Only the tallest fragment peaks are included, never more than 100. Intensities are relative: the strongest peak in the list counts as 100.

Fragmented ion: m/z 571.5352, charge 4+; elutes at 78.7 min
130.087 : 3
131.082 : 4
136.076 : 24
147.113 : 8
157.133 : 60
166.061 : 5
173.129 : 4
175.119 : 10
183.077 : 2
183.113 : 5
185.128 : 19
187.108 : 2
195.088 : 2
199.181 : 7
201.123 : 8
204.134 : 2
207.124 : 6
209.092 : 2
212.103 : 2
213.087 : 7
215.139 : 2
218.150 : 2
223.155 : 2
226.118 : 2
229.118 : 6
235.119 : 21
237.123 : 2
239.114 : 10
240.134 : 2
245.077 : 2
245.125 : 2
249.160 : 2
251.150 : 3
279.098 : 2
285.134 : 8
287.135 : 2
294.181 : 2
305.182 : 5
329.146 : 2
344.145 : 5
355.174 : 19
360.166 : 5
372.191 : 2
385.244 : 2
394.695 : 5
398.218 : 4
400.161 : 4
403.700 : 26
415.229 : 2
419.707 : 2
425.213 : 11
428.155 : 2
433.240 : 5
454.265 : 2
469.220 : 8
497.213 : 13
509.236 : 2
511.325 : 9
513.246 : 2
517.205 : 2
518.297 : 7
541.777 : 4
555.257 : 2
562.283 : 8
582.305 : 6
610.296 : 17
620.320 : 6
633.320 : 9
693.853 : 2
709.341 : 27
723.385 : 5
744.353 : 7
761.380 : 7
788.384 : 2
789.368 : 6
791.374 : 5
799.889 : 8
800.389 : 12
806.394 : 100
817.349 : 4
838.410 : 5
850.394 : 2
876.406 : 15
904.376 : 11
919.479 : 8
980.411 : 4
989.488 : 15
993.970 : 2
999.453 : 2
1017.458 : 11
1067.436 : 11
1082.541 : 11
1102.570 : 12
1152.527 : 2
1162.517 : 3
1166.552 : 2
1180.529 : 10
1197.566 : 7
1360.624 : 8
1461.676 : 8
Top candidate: ALLSAQTHTYDYLPHFYSR (secure, 99%)
Calculated monoisotopic mass: 2282.1120 Da | Precursor error: -0.1 ppm | Cleavages seen: 12 of 18 | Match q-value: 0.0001 | Source protein: monodehydroascorbate reductase (NADH) (KK1_014061, A0A151SV13) | Observed mass: 2282.112 Da
Annotation: 806.39 = y6 | 157.13 = a2 | 709.34 = y5 | 403.70 = y6^2 | 136.08 = Y immonium | 235.12 = int(PH) | 355.17 = y5^2 | 185.13 = b2 | 425.21 = y3 | 1082.54 = y8 | 175.12 = y1 | 239.11 = int(TH) | 201.12 = int(LS) | 285.13 = int(HF) | 1360.62 = y10 | 1461.68 = y11 | 919.48 = y7 | 1197.57 = y9 | 207.12 = int(PH-CO) | 789.37 = y6-NH3 | 394.70 = y6-H2O^2 | 183.11 = int(LS-H2O) | 173.13 = int(LS-CO) | 541.78 = y8^2 | 517.21 = int(HTYD) | 287.14 = int(SAQ) | 788.38 = y6-H2O | 279.10 = int(YD) | 555.26 = y4-NH3 | 245.13 = y2-NH3 | 850.39 = y13^2 | 385.24 = b4

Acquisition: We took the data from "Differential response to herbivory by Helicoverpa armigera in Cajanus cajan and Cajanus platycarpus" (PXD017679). The analysed material came from Cajanus cajan. Conditions of this sample: material: leaf. The protein sample was treated with trypsin for digestion. The instrument in this experiment was Q Exactive HF.